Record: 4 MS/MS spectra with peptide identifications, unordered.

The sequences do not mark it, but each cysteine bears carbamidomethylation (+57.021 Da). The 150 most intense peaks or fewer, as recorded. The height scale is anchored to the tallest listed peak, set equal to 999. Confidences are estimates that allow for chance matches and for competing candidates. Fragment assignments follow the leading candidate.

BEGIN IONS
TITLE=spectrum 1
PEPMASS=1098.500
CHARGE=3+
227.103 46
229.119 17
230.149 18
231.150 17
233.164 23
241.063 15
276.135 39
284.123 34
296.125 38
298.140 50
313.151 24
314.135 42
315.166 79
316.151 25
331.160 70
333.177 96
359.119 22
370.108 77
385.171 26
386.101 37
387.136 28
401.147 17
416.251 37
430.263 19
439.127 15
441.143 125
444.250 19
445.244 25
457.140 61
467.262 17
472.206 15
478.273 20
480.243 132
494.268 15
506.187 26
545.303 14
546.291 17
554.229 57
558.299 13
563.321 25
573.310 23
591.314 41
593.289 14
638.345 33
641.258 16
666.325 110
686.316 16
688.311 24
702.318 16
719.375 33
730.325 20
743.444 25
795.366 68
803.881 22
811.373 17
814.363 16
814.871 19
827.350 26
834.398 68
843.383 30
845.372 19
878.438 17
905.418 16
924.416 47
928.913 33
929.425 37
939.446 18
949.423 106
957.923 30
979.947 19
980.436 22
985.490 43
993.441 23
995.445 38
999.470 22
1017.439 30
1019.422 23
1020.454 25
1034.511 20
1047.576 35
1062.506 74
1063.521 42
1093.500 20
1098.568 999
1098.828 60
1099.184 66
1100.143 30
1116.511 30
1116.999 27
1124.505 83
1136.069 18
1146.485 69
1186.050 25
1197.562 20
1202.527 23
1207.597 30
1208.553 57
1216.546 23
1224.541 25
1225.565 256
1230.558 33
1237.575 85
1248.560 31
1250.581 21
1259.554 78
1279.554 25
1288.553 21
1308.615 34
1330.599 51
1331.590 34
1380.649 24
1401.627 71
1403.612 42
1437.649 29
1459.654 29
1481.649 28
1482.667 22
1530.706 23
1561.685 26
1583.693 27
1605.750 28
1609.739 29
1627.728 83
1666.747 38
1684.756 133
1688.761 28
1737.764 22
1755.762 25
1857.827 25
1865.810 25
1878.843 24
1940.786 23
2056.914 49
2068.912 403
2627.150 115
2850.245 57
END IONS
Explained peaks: int DL (229.119), int FQ (276.135), b3-H2O (313.151), b3-NH3 (314.135), y3-H2O (315.166), y3-NH3 (316.151), b3 (331.160), y3 (333.177), int QDD (359.119), int PDTA (385.171), a4 (416.251), b4 (444.250), int QDDL (472.206), y4 (480.243), int FQDD (506.187), y9-NH3++ (554.229), a5 (563.321), b5-H2O (573.310), b5 (591.314), y5 (666.325), b6 (719.375), y6 (795.366), y14++ (814.363), y14++ isotope (814.871), b7 (834.398), y7 (924.416), y17++ (928.913), b8 (949.423), b17++ (957.923), b18++ (993.441), y8 (995.445), b19-NH3++ (1020.454), a9 (1034.511), b9 (1062.506), y20++ (1116.511), y9 (1124.505), b10-NH3 (1208.553), b10 (1225.565), y22++ (1230.558), y10 (1237.575), y23-NH3++ (1279.554), y11 (1308.615), b12 (1437.649), b14 (1609.739), y14 (1627.728), b15 (1666.747), y15 (1684.756), y16-H2O (1737.764), y16 (1755.762), b19 (2056.914), y19 (2068.912), y25 (2850.245)
Best match: KSDLFQDDLYPDTAGPEAALEAEEWFEGK, carrying a sodium ion in place of a proton (+21.982 Da) at an undetermined site
Est. probability: 90%

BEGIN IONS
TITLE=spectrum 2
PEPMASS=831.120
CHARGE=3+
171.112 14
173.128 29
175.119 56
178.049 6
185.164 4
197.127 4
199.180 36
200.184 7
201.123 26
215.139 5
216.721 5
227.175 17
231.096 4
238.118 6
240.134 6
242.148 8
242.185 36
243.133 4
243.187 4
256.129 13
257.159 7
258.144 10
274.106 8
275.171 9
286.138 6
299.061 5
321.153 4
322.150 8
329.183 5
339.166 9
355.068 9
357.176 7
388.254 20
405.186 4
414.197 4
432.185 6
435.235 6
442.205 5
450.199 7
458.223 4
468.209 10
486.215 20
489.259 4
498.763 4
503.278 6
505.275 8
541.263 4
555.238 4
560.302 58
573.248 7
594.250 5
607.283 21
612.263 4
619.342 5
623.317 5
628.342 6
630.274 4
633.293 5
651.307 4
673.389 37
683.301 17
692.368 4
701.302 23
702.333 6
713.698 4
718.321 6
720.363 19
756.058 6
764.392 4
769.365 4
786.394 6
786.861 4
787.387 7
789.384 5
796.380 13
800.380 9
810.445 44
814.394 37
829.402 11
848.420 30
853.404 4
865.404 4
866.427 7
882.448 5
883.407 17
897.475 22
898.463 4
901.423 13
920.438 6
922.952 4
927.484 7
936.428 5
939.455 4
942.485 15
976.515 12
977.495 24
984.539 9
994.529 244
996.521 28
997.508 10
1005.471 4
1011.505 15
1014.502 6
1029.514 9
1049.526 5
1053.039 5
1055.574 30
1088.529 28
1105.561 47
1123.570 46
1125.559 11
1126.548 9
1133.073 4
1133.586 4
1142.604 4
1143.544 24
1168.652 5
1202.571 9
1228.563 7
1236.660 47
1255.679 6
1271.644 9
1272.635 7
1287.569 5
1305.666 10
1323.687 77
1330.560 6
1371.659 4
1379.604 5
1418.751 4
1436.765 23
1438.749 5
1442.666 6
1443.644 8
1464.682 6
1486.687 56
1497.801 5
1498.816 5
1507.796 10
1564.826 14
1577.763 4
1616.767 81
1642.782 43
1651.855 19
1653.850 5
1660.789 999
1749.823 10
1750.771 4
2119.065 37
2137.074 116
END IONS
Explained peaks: a2 (199.180), a2 isotope (200.184), b2 (227.175), int PGT-H2O (238.118), int GAL (242.148), int PGT (256.129), y2-H2O (257.159), y2-NH3 (258.144), y2 (275.171), int IGD (286.138), int PSH (322.150), int SGAL (329.183), int DLQ (357.176), y3 (388.254), int GDLQ (414.197), int PSHI (435.235), int PGTTE (486.215), y9-NH3++ (489.259), y4 (503.278), y5 (560.302), int PGTTES (573.248), int PSHIGD (607.283), b13-H2O++ (619.342), b13++ (628.342), y6 (673.389), y7 (810.445), y17-NH3++ (882.448), y8 (897.475), y9-H2O (976.515), y9-NH3 (977.495), b10 (984.539), y9 (994.529), y20-H2O++ (1011.505), b11 (1055.574), y10-H2O (1105.561), y10 (1123.570), b12 (1168.652), y11 (1236.660), b13 (1255.679), y12-H2O (1305.666), y12 (1323.687), y13-H2O (1418.751), y13 (1436.765), b15 (1497.801), b15 isotope (1498.816), y14 (1507.796), y15 (1564.826), y16 (1651.855), y21-H2O (2119.065), y21 (2137.074)
Best match: ILKPGTTESGALSLEPSHIGDLQK
Est. probability: 99%
Modified residues: none
Intensity explained: 37%
Order not shown by the fragments: P4-E8, Q23-K24

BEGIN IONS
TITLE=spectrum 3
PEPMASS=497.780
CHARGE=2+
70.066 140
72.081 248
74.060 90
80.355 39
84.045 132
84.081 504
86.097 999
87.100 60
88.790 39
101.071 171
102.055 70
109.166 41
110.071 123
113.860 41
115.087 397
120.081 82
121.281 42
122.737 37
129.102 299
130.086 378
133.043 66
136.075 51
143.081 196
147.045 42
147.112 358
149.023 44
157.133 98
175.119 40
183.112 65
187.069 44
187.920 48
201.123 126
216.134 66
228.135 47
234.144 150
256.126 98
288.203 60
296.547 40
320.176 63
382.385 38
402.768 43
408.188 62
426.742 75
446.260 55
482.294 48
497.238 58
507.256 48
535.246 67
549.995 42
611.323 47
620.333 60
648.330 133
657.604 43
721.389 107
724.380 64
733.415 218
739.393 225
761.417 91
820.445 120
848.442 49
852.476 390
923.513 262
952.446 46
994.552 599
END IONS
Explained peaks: imm Q-NH3 (84.045), imm K-NH3 (84.081), imm L/I (86.097), imm L/I isotope (87.100), imm Q (101.071), a2 (115.087), y1-H2O (129.102), y1-NH3 (130.086), b2 (143.081), y1 (147.112), int LS-H2O (183.112), int LS (201.123), y2-H2O (216.134), y2 (234.144), y7++ (426.742), b5 (535.246), a6 (620.333), b6 (648.330), y6-H2O (721.389), a7 (733.415), y6 (739.393), b7 (761.417), a8 (820.445), b8 (848.442), y7 (852.476), y8 (923.513), precursor (994.552)
Best match: AALQELLSK and a sodium ion in place of a proton (+21.982 Da), position not fixed by the fragments
Est. probability: 90%

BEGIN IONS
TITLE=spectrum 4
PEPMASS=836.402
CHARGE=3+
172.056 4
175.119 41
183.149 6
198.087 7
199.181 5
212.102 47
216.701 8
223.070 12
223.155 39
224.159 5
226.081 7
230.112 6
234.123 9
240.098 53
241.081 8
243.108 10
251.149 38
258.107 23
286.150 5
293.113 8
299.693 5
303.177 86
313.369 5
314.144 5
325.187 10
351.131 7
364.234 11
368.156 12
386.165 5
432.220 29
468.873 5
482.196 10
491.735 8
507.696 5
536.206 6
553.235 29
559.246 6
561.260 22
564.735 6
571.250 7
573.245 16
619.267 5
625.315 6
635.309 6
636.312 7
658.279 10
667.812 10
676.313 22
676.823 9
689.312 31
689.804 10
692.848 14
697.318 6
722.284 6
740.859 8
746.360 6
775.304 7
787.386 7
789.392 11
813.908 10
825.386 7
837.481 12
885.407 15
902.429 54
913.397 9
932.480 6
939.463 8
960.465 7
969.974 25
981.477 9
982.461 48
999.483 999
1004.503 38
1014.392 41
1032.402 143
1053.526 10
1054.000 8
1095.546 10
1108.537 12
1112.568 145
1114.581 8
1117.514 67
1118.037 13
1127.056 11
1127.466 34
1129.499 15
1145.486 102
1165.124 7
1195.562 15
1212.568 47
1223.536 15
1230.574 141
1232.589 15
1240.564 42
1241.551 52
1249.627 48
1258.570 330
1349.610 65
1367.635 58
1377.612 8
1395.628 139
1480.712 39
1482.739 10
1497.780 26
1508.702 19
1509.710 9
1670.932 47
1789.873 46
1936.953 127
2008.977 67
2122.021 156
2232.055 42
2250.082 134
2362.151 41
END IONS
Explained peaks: y1 (175.119), int PN (212.102), int LH-CO (223.155), int LH-CO isotope (224.159), a2 (230.112), b2-H2O (240.098), b2-NH3 (241.081), int QN (243.108), int LH (251.149), b2 (258.107), y2-NH3 (286.150), y2 (303.177), int QNA (314.144), int LPN (325.187), int ILH (364.234), b3-H2O (368.156), b3 (386.165), y3 (432.220), b4-H2O (482.196), y8-NH3++ (491.735), b5-H2O (553.235), y4 (561.260), b5 (571.250), y10++ (625.315), y5-NH3 (658.279), b11-H2O++ (689.312), b11-NH3++ (689.804), int PNLNEE (697.318), y13++ (813.908), y7-NH3 (885.407), y7 (902.429), y15-NH3++ (960.465), y8-H2O (981.477), y8-NH3 (982.461), y8 (999.483), y16++ (1004.503), b8-H2O (1014.392), b8 (1032.402), y9-NH3 (1095.546), y9 (1112.568), b9-H2O (1127.466), b9 (1145.486), a10 (1230.574), y10-NH3 (1232.589), b10-H2O (1240.564), b10-NH3 (1241.551), y10 (1249.627), b10 (1258.570), a11 (1367.635), b11-H2O (1377.612), b11 (1395.628), a12 (1480.712), b12 (1508.702), b12 isotope (1509.710), y14 (1789.873), y15 (1936.953), y17 (2122.021), y18-H2O (2232.055), y18 (2250.082)
Best match: EQQNAFYEILHLPNLNEEQR plus a sodium ion in place of a proton (+21.982 Da), site not determined
Est. probability: 90%

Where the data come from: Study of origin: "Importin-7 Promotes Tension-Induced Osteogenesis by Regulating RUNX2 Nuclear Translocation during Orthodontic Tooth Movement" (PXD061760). The sample is from Rattus norvegicus. enzyme=trypsin. Which instrument? Q Exactive. Charge deconvolution was applied to those fragments whose charge was readable.